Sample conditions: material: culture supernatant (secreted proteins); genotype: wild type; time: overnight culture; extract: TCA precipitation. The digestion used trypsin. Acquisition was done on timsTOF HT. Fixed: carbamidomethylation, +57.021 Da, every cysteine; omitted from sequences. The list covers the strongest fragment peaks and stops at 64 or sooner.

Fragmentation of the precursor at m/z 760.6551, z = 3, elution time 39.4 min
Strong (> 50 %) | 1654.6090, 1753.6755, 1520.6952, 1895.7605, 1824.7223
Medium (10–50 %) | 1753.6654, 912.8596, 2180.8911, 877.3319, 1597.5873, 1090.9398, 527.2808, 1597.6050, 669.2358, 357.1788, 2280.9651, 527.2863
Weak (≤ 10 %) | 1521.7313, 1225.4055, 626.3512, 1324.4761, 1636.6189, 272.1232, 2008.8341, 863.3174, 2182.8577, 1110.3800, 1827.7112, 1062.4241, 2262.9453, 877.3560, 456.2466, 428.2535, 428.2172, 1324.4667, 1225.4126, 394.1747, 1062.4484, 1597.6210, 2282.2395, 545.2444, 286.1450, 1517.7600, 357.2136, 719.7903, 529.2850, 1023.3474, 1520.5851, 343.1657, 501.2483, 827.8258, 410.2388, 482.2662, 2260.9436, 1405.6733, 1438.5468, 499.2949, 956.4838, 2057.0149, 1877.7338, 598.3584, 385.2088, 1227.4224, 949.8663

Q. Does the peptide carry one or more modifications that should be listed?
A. No, none to report.

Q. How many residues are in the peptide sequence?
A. Length: 21 residues.

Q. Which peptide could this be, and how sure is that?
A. VGDLAAVGCLVDSCGHCDSCK [99%]

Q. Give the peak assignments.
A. b3 (272.12); int. GDLA (357.18); a4 (357.21); b4 (385.21); y3 (394.17); a5 (428.25); b5 (456.25); b6 (527.28); a7 (598.36); b7 (626.35); y5 (669.24); y7 (863.32); y15++ (877.33); y16++ (912.86); b10 (956.48); y8 (1023.35); y19++ (1062.42); y20++ (1090.94); y9 (1110.38); y10 (1225.41); y11 (1324.48); y13 (1597.59); y14-H2O (1636.62); y14 (1654.61); y15 (1753.68); y16 (1824.72); y17-H2O (1877.73); y17 (1895.76); y18 (2008.83); y20 (2180.89)

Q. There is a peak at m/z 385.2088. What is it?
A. The ion b4 accounts for m/z 385.2088: the first 4 residues (VGDL), charge 1+.